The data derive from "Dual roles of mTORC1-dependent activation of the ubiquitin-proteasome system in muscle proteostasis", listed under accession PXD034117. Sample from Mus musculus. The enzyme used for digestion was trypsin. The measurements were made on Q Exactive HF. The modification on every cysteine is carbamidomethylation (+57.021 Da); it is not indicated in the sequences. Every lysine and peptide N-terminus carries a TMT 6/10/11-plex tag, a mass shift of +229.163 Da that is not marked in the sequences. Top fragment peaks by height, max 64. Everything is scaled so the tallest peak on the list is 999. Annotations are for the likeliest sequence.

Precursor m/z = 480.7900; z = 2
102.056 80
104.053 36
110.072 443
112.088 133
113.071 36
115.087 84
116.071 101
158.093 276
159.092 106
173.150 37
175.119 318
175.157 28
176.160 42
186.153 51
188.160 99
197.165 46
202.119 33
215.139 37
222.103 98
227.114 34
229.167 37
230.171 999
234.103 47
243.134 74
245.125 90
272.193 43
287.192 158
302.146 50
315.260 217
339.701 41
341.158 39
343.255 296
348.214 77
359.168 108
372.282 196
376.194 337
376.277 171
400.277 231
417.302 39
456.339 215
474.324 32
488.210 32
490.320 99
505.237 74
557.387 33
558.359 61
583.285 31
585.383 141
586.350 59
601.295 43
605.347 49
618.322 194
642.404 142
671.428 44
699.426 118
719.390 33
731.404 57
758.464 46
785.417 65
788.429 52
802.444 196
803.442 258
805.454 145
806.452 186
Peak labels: 175.119 is y1 +R | 376.194 is y4 +GGS | 505.237 is y5 +E | 618.322 is y6 +L | 343.255 is b1 +I | 456.339 is b2 +L | 585.383 is b3 +E | 642.404 is b4 +G | 699.426 is b5 +G | 158.093 is y1-17 | 245.125 is y2-17 | 302.146 is y3-17 | 359.168 is y4-17 | 488.210 is y5-17 | 601.295 is y6-17 | 315.260 is a1 | 557.387 is a3 | 671.428 is a5 | 102.056 is imm. E | 112.088 is imm. R-17 | 230.171 is intact tag
Top candidate: ILEGGSR [99%]
Chemical formula: C38[13C]4H74N11[15N]O13
Cleavages seen: 6 of 6
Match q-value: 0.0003
Protein match: Supervillin (Svil, Q8K4L3)
Residues: 389-395
Taxon: Mus musculus
Neutral mass: 959.565 Da
Order not fixed by the main ion series: none